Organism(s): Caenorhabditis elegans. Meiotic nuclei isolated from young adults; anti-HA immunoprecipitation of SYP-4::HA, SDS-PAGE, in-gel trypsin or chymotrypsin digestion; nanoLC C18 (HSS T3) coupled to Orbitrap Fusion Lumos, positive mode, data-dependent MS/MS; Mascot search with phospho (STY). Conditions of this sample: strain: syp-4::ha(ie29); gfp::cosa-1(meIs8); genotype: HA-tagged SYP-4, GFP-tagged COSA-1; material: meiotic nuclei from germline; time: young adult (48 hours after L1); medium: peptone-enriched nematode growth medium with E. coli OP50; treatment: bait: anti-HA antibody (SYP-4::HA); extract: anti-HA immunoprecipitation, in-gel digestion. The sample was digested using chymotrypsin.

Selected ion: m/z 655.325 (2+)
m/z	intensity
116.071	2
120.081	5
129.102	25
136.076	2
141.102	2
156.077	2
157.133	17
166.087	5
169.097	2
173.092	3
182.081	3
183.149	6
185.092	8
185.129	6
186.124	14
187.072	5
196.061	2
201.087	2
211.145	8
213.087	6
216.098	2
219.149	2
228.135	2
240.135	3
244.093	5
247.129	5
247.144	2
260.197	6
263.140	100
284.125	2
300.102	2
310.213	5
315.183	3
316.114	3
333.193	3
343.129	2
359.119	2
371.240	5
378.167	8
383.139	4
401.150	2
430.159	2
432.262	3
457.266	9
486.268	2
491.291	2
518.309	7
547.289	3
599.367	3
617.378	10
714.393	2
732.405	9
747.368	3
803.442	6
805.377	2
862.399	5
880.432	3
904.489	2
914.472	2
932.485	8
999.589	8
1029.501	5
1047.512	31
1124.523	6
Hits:
1) GKGKFVDAEDPF, probability 99%
Formula: C60H88N14O19
Theoretical neutral mass: 1308.6350 Da
Explained intensity: 63%
Organism: Caenorhabditis elegans
Measured neutral mass: 1308.635 Da
Peaks accounted for: 166.087 [y1]; 263.140 [y2]; 378.167 [y3]; 1124.523 [y10]; 186.124 [b2]; 371.240 [b4]; 518.309 [b5]; 617.378 [b6]; 732.405 [b7]; 803.442 [b8]; 932.485 [b9]; 1047.512 [b10]; 169.097 [b2-NH3]; 599.367 [b6-H2O]; 714.393 [b7-H2O]; 914.472 [b9-H2O]; 1029.501 [b10-H2O]; 904.489 [a9]; 173.092 [AE-CO internal]; 185.092 [DP-CO internal]; 187.072 [DA internal]; 201.087 [AE internal]; 213.087 [DP internal]; 219.149 [FV-CO internal]; 247.144 [FV internal]; 316.114 [DAE internal]; 333.193 [GKF internal]; 432.262 [GKFV internal]; 120.081 [immonium F]